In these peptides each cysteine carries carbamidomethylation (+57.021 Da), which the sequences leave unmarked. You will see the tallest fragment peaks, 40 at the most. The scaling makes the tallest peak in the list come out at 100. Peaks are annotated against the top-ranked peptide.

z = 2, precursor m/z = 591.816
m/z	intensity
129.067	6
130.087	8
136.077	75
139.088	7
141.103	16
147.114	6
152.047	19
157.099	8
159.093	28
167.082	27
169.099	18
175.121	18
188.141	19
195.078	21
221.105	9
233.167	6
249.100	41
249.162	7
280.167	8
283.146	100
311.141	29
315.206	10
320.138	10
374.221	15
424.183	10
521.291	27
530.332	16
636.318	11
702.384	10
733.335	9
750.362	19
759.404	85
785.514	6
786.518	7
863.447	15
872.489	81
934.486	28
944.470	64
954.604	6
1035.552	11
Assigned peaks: 136.077 immonium Y | 175.121 y1 | 283.146 a2 | 311.141 b2 | 530.332 y4 | 702.384 y6 | 759.404 y7 | 872.489 y8 | 1035.552 y9
First choice: FYLGGDELLR (high, 99%)
Formula: C55H83N13O16 | Explained intensity: 46% | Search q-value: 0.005 | Precursor neutral mass: 1181.617 Da

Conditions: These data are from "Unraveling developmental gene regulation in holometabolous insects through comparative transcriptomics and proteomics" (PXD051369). The sample comes from Bombyx mori. Experimental condition: material: whole animal; time: egg, freshly laid (white); stage: egg. The digestion used trypsin. Acquired on Orbitrap Exploris 480 with HCD.